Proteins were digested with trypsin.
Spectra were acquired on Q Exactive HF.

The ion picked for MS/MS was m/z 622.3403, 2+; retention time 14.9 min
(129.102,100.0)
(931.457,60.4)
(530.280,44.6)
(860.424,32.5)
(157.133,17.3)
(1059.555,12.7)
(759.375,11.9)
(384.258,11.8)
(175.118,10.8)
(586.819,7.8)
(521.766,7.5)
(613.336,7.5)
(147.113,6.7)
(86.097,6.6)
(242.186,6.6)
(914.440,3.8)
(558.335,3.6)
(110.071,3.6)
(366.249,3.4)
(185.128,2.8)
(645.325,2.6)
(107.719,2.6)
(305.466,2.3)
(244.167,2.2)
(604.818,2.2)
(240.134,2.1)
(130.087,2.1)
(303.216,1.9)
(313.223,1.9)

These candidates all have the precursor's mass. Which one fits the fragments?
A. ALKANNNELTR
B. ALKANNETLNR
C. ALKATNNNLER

C fits best. Compare the matched b and y ions: 9 for A, 9 for B and 11 for C.

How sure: confident, 99%
Assignments: 931.46: y8 | 530.28: y9++ | 860.42: y7 | 157.13: a2 | 1059.56: y9 | 759.38: y6 | 384.26: b4 | 175.12: y1 | 586.82: y10++ | 521.77: y9-NH3++ | 613.34: precursor-H2O++ | 86.10: L/I immonium | 242.19: int. LK | 914.44: y8-NH3 | 366.25: b4-H2O | 185.13: b2 | 645.33: y5 | 313.22: b3